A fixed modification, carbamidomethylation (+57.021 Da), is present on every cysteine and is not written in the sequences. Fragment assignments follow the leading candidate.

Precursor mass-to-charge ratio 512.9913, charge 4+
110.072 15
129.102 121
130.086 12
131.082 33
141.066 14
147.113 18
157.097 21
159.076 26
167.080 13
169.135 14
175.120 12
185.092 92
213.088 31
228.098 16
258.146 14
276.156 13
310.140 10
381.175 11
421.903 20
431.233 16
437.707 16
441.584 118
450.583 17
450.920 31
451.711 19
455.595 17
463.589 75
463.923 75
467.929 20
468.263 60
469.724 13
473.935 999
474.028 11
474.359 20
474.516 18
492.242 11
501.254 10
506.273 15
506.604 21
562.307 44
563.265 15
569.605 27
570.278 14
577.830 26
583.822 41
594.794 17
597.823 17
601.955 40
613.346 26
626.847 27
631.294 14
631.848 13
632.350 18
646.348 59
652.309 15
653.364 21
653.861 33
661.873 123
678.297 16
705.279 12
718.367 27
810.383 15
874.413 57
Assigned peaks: 147.11: y1 +K | 276.16: y2 +E | 563.27: y5 +ASE | 678.30: y6 +D | 874.41: y8 +PV | 437.71: y8(2+) | 594.79: y11(2+) +GEK | 652.31: y12(2+) +D | 810.38: y15(2+) +GKM | 569.61: y16(3+) +S | 601.96: y17(3+) +P | 159.08: b2 +AS | 129.10: y1-H2O | 130.09: y1-NH3 | 258.15: y2-H2O | 141.07: b2-H2O | 228.10: b3-H2O | 131.08: a2
Match: ASSPSGKMDGEKPVDASEEK (confidence 90%)
PTMs: none; Precursor mass error: -0.4 ppm; Matched intensity: 17%; Backbone bonds with an ion: 11 of 19; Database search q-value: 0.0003; Organism: Mus musculus; Measured neutral mass: 2047.936 Da; Order not fixed by the main ion series: A1-S2, G6-M8, G10-K12, P13-V14, A16-E18

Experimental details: Species in the dataset: Homo sapiens and Mus musculus. Conditions of this sample: strain: C57BL/6; material: cerebellum; genotype: wild type; extract: whole tissue lysate (8 M urea); method: Orbitrap Exploris 480. Digestion was done with trypsin. The method of fragmentation was HCD.